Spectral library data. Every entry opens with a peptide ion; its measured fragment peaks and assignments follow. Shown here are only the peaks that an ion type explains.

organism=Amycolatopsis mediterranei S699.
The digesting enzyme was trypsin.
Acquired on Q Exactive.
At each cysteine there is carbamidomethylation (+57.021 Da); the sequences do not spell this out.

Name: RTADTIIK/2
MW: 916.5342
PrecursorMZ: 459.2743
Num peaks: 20
74.061 5 imm(T)
84.081 18 imm(K-NH3)
86.097 100 imm(L/I)
129.102 31 y1-H2O
130.086 23 y1-NH3
145.097 8 int(TA-CO)
147.113 42 y1
173.092 7 int(TA)
197.128 5 int(TI-H2O)
215.139 1 int(TI)
242.187 3 y2-H2O
260.196 20 y2
444.219 12 b4
474.326 3 y4
527.257 3 b5-H2O
545.266 16 b5
630.357 8 a6
658.349 18 b6
743.442 3 a7
771.439 1 b7
ID confidence: 95%

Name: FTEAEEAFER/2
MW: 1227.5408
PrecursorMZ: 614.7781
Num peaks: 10
102.055 19 imm(E)
120.081 100 imm(F)
175.118 16 y1
221.127 80 a2
231.113 23 b2-H2O
249.122 14 b2
651.312 18 y5
780.348 27 y6
851.384 68 y7
980.427 77 y8
ID confidence: 99%

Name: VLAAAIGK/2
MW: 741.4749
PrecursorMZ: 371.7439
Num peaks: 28
72.081 100 imm(V)
84.081 8 imm(K-NH3)
86.097 90 imm(L/I)
115.086 2 int(AA-CO)
129.102 19 y1-H2O
130.086 4 y1-NH3
143.081 3 int(AA)
143.118 17 int(IG-CO)
147.113 5 y1
157.133 21 int(LA-CO)
171.112 6 int(IG)
185.128 12 int(LA)
185.164 65 a2
186.124 3 y2-H2O
187.107 1 y2-NH3
204.134 30 y2
213.159 21 b2
214.118 16 int(AAA)
256.164 6 int(LAA)
284.198 1 b3
299.207 10 y3-H2O
313.186 1 int(AAIG)
317.218 16 y3
327.201 10 int(LAAA)
388.254 10 y4
459.293 11 y5
530.328 48 y6
643.411 12 y7
ID confidence: 99%

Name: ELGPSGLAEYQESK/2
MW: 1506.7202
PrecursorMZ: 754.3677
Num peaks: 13
155.080 13 int(GP)
215.138 50 a2
225.123 12 b2-H2O
234.143 13 y2
604.795 20 y11²⁺
654.309 19 y5
783.346 45 y6
854.385 100 y7
967.458 15 y8
1024.495 73 y9
1111.530 23 y10
1208.579 17 y11
1265.592 42 y12
ID confidence: 99%